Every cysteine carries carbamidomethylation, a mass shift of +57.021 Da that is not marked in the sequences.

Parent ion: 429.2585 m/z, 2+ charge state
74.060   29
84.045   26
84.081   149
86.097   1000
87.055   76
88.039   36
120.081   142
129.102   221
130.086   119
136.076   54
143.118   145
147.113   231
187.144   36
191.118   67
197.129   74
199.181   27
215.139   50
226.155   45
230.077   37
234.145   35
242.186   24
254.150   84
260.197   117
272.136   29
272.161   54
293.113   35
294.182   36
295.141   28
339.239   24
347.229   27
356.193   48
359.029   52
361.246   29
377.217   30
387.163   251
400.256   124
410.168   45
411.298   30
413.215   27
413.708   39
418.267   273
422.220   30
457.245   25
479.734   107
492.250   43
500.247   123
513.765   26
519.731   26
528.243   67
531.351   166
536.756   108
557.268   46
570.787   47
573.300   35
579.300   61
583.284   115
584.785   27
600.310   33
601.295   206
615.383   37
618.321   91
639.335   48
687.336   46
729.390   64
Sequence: [Acetyl]-VNAIALSK (almost certain, 99%)
Formula: C38H68N10O12
Calculated monoisotopic mass: 856.5018 Da
Precursor error: +0.7 ppm
Matched intensity: 46%
Precursor neutral mass: 856.502 Da
Order not shown by the fragments: V1-A3
What each peak is: [(84.081, "immonium K-NH3"), (86.097, "immonium L/I"), (87.055, "immonium N"), (129.102, "y1-H2O"), (130.086, "y1-NH3"), (147.113, "y1"), (234.145, "y2"), (254.150, "internal ALS-H2O"), (272.161, "internal ALS"), (347.229, "y3"), (400.256, "y4-H2O"), (418.267, "y4"), (531.351, "y5")]

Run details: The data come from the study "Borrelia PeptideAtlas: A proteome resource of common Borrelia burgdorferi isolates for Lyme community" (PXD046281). Source species: Borreliella burgdorferi. Sample details: run type: fraction series; strain: B31-5A4; extract: total proteome, high pH reversed-phase fractionation; fraction: fraction 1.